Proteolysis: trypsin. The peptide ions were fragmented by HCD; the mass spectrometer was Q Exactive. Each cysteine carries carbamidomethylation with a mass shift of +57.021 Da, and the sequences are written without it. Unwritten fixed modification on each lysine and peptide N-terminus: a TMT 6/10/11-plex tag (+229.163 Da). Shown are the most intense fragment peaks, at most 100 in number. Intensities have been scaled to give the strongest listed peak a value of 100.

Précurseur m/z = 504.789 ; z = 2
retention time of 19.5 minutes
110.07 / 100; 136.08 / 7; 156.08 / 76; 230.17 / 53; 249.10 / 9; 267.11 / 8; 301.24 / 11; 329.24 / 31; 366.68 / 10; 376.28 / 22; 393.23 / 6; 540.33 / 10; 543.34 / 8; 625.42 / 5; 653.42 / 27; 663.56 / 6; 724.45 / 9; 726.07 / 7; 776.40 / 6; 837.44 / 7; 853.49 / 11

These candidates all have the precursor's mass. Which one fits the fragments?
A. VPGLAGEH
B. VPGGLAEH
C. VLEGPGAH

B, that is, VPGGLAEH. Looking at matched b and y ions, we get 4 for A, 6 for B and 3 for C.

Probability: 99%
Fragment annotation: 156.08 (y1) | 329.24 (b1) | 540.33 (b4) | 653.42 (b5) | 724.45 (b6) | 853.49 (b7) | 267.11 (y2-H2O) | 301.24 (a1) | 625.42 (a5) | 110.07 (imm. H) | 230.17 (whole tag)